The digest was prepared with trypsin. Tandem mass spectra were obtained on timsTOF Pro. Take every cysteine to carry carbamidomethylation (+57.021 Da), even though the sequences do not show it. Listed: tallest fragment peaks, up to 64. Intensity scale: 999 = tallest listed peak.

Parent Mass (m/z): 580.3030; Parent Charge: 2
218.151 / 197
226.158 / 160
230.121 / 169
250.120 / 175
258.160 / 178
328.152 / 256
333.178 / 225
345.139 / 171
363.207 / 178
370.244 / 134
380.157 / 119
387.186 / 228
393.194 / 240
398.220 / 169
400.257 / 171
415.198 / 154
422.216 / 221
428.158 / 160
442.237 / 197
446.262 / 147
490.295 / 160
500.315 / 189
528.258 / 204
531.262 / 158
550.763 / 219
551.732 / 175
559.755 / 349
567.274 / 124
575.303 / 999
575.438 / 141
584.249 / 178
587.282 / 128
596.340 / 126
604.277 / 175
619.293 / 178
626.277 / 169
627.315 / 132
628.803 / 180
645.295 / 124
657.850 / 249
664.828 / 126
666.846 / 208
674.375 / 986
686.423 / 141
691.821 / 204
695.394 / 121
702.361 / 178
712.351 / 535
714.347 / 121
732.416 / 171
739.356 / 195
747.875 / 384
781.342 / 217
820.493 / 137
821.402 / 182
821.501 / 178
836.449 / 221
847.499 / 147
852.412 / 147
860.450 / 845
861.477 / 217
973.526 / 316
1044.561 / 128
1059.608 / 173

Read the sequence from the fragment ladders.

In neutral form, the 2+ precursor at m/z 580.3030 has a mass of 1158.591 Da.

y series | from C-terminus | start H2O + H+ (19.018):
y2 218.151: +199.133 = a gap consistent with A + K
y3 333.178: +115.027 = D
y4 446.262: +113.084 = L/I
y5 575.303: +129.041 = E
y6 674.375: +99.072 = V
y7 860.450: +186.075 = W
y8 973.526: +113.076 = L/I
y9 1044.561: +71.035 = A
Remaining mass between the last y ion and MH+: 115.04 = D

So far the sequence reads DALWVELD{199.133}, with masses in place of the unread parts. Each L may be isoleucine.

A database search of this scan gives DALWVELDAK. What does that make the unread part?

199.133: AK, 199.132 by calculation
Peptide mass: 1158.592 Da (calculated).

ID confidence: high
Assignments:
* 575.30 = y5
* 674.38 = y6
* 860.45 = y7
* 973.53 = y8
* 333.18 = y3
* 422.22 = y7-NH3(2+)
* 218.15 = y2
* 415.20 = internal WVE
* 446.26 = y4
* 1044.56 = y9
* 714.35 = b6